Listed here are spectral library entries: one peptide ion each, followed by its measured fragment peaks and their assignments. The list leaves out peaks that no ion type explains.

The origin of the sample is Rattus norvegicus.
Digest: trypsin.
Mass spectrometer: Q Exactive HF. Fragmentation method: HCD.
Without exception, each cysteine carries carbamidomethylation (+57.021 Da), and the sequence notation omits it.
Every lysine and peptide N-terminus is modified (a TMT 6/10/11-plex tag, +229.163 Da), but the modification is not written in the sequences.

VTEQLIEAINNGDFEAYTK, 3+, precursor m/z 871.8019
[120.081,19.2] imm(F)
[136.076,8.4] imm(Y)
[201.086,5.6] int. EA
[228.134,5.4] int. IN
[229.095,8.5] int. NN
[230.171,17.2] tag ion
[243.134,15.0] int. IE
[277.119,9.1] int. FE
[314.172,7.1] int. IEA
[329.239,6.6] b1
[348.156,5.8] int. FEA
[376.276,46.4] y1
[401.142,10.8] int. NNGD
[477.324,77.9] y2
[559.330,10.5] b3
[640.389,74.5] y3
[687.390,46.7] b4
[711.426,75.0] y4
[800.474,100.0] b5
[822.460,6.2] y5-H2O
[840.469,41.6] y5
[913.558,50.4] b6
[987.538,28.2] y6
[1042.601,47.6] b7
[1102.564,11.4] y7
[1113.638,62.9] b8
[1159.586,21.0] y8
[1226.722,27.0] b9
[1273.629,12.6] y9
[1340.756,6.9] b10
[1370.642,8.0] y10-NH3
[1387.670,19.2] y10
ID confidence: almost certain

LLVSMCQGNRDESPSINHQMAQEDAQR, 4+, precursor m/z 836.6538
[110.072,67.6] imm(H)
[175.119,16.2] y1
[230.171,21.4] tag ion
[343.255,10.7] b1
[374.215,37.9] y3
[489.244,11.4] y4
[555.408,9.1] b3
[607.273,28.7] y10++
[618.286,14.1] y5
[664.295,8.8] y11++
[746.345,21.8] y6
[752.385,9.0] b11++
[756.709,25.3] b18+++
[799.394,47.3] b19+++
[816.911,12.9] b12++
[817.386,64.0] y7
[832.394,70.1] prec-NH3++++
[832.644,100.0] prec-NH3++++ iso1
[832.894,92.7] prec-NH3++++ iso2
[843.077,13.1] b20+++
[860.423,23.6] b13++
[943.464,9.7] b15-H2O++
[948.422,81.6] y8
[952.466,35.4] b15++
[990.795,11.9] b24+++
[1009.005,23.8] b16++
[1059.455,13.0] y9-NH3
[1066.029,71.0] b17++
[1076.481,42.7] y9
[1134.560,9.0] b18++
[1213.535,9.8] y10
ID confidence: almost certain

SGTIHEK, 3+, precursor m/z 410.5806
[110.072,100.0] imm(H)
[230.170,29.4] tag ion
[317.203,20.2] b1
[321.693,18.0] y3++
[376.276,28.2] y1
[475.273,29.2] b3
[487.307,5.7] y2-H2O
[505.320,42.5] y2
[588.362,25.3] b4
[642.379,9.9] y3
ID confidence: almost certain